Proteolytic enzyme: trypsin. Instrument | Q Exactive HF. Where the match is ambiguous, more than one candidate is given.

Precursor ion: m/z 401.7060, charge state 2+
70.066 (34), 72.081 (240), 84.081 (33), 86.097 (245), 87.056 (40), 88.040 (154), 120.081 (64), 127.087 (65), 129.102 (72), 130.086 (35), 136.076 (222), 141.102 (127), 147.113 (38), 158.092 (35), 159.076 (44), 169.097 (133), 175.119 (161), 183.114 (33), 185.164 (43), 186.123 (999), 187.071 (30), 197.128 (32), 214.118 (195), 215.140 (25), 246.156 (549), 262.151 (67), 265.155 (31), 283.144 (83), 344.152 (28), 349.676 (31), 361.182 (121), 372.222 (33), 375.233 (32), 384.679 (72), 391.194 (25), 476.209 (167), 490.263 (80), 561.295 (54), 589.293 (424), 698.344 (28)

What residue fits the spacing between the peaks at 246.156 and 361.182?
A residue mass of 115.027, that of aspartate (D), matches the observed gap of 115.026.

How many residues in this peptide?
7 residues long.

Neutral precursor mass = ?
That works out to 801.397 Da: (m/z − 1.00728) × 2.

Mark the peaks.
175.119 = y1 +R | 246.156 = y2 +A | 361.182 = y3 +D | 476.209 = y4 +D | 589.293 = y5 +L | 214.118 = b2 +NV | 158.092 = y1-NH3 | 344.152 = y3-NH3 | 87.056 = a1 | 186.123 = a2 | 159.076 = DA-CO internal | 187.071 = DA internal | 72.081 = Imm-V | 86.097 = Imm-L/I | 88.040 = Imm-D

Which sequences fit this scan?
NVLDDAR (confident)